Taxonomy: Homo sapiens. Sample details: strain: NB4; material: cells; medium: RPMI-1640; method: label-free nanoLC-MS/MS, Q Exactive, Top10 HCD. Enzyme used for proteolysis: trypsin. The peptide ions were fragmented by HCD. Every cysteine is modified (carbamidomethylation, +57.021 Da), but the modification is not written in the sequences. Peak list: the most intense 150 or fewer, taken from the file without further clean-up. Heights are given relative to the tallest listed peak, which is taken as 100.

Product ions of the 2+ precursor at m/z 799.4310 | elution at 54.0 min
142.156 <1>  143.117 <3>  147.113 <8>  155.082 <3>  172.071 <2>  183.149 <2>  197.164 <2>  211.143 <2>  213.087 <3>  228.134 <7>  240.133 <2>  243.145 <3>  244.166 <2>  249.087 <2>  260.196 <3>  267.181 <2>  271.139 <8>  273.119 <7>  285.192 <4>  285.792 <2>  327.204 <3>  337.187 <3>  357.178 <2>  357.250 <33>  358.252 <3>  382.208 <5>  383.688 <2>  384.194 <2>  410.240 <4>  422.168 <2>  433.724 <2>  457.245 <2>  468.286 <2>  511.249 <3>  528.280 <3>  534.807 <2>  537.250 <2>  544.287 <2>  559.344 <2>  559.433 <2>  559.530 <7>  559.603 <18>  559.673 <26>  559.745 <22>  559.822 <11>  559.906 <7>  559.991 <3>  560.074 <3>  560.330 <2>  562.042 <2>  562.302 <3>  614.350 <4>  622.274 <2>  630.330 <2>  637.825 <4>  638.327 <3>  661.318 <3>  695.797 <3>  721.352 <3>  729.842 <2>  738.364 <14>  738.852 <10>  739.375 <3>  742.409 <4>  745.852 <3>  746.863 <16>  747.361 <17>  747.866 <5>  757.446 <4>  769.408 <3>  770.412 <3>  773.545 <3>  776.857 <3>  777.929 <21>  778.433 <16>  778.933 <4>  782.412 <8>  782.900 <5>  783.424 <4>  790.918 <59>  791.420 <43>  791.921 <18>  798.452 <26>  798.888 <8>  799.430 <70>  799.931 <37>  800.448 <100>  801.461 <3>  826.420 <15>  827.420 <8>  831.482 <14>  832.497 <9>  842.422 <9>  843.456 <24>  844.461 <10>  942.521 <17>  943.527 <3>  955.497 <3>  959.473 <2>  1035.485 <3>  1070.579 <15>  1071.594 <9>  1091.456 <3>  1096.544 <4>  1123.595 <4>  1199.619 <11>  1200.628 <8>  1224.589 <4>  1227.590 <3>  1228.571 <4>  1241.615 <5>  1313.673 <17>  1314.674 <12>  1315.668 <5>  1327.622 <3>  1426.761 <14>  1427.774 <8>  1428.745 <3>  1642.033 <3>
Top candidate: (carb)-KLNEQVTQEQPLK
Estimated confidence: almost certain
Modified residues: carbamylation on the N-terminus
Chemical formula: C68H116N20O24
Mass error: +0.2 ppm
Bond coverage: 11 of 12
Protein: Protein RRP5 homolog (PDCD11, Q14690)
Residues: 122-134
Organism: Homo sapiens
Order not fixed by the main ion series: E9-Q10
Fragment ions: 799.43 = parent(2+); 790.92 = parent-NH3(2+); 791.42 = parent-NH3(2+)+i; 799.93 = parent(2+)+i; 357.25 = y3; 843.46 = y7; 791.92 = parent-NH3(2+)+2i; 1313.67 = y11; 942.52 = y8; 1070.58 = y9; 826.42 = y7-NH3; 1426.76 = y12; 738.36 = b6-NH3; 1314.67 = y11+i; 1199.62 = y10; 844.46 = y7+i; 1427.77 = y12+i; 147.11 = y1; 1200.63 = y10+i; 827.42 = y7-NH3+i; 228.13 = LN internal; 382.21 = b3-NH3; 1315.67 = y11+2i; 1241.62 = b10; 614.35 = y5; 742.41 = y6; 1224.59 = b10-NH3; 1096.54 = b9-NH3; 285.19 = b2; 943.53 = y8+i; 528.28 = b4; 358.25 = y3+i; 511.25 = b4-NH3; 260.20 = y2; 661.32 = b11-NH3(2+); 468.29 = y4-NH3; 183.15 = PL-CO internal; 267.18 = b2-H2O; 211.14 = PL internal; 357.18 = LNE internal